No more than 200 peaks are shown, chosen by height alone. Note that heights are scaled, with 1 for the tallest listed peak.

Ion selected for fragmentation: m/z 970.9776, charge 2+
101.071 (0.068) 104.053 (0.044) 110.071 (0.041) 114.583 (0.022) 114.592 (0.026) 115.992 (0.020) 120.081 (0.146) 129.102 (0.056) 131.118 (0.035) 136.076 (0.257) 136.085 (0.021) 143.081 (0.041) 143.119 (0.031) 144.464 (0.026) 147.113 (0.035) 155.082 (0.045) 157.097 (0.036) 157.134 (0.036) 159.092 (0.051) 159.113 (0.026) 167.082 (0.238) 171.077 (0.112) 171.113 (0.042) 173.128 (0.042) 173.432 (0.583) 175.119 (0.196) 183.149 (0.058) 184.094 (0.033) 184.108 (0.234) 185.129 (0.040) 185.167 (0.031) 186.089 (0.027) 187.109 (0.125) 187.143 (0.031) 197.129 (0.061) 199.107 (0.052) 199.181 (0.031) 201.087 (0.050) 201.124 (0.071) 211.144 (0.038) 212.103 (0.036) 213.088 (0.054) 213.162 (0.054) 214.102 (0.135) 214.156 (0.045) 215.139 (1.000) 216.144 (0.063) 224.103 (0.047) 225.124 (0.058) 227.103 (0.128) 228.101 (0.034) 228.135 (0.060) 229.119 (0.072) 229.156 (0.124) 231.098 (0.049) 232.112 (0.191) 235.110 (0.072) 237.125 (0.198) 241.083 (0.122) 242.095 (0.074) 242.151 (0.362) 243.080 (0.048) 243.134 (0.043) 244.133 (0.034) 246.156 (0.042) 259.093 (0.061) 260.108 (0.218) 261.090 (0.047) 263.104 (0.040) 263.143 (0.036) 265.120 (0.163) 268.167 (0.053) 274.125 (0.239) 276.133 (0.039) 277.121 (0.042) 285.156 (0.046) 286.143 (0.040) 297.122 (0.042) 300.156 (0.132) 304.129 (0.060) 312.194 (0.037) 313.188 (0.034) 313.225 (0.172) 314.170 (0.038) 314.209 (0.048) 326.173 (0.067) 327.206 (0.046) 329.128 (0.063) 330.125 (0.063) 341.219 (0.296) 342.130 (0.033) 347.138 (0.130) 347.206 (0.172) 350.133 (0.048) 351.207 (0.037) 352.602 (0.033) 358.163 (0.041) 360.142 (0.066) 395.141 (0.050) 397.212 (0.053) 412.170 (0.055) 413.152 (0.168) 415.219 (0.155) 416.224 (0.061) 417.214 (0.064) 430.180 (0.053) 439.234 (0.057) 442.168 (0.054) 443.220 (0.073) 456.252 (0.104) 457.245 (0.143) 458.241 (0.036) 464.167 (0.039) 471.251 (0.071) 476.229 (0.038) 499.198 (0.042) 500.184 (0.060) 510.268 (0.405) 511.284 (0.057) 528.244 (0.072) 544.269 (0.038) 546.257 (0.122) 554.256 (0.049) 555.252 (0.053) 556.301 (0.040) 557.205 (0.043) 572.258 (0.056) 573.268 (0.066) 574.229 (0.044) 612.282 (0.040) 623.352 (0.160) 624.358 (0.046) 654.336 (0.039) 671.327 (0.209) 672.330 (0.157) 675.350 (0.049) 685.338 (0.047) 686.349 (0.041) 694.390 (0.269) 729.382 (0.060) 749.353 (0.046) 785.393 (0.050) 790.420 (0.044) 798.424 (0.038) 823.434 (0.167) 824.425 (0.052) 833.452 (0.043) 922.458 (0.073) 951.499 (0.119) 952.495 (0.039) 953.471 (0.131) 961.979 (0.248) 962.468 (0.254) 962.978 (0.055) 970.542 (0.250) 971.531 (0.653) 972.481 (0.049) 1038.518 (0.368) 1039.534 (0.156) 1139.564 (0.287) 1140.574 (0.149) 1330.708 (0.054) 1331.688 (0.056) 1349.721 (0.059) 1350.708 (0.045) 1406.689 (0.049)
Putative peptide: QMSTSGPLTSQEAIYTAR
Conf.: very strong, 98%
Monoisotopic mass: 1939.9309 Da; Mass error: +5.0 ppm; Share of listed intensity explained: 28%; Cleavages seen: 13 of 17; Order taken from the database: Q1-M2, T4-G6, P7-L8
Matched peaks: 101.071 is a1, 104.053 is Imm-M, 136.076 is Imm-Y, 175.119 is y1, 232.112 is a2, 242.095 is b2-H2O, 243.080 is b2-NH3, 246.156 is y2, 260.108 is b2, 268.167 is int. GPL, 312.194 is int. PLT, 314.170 is int. EAI, 329.128 is b3-H2O, 347.138 is b3, 347.206 is y3, 430.180 is b4-H2O, 510.268 is y4, 574.229 is b6-H2O, 623.352 is y5, 624.358 is y5 isotope, 675.350 is y12++, 694.390 is y6, 823.434 is y7, 951.499 is y8, 952.495 is y8 isotope, 961.979 is prec-H2O++, 962.468 is prec-NH3++, 962.978 is prec-NH3++ isotope, 1038.518 is y9, 1139.564 is y10, 1140.574 is y10 isotope, 1331.688 is y12-H2O, 1349.721 is y12

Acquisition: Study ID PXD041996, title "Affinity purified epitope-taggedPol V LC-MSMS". In terms of species, the sample is from Arabidopsis thaliana. RNA polymerase V was affinity purified from an Arabidopsis thaliana T87 cell line stably expressing FLAG-tagged NRPE1 and analysed by LC-MS/MS to confirm its subunit composition, supporting a cryo-EM structure of the Pol V elongation complex bound to KTF1. A single run was acquired. The sample: strain: T87 cell line; material: cultured cells; genotype: stably expressing 3xFLAG-10xHis-NRPE1 and GFP; extract: anti-FLAG affinity purified Pol V complex; medium: JPL3 medium. The digesting enzyme was trypsin. The spectra come from Q Exactive, and fragmentation was by HCD.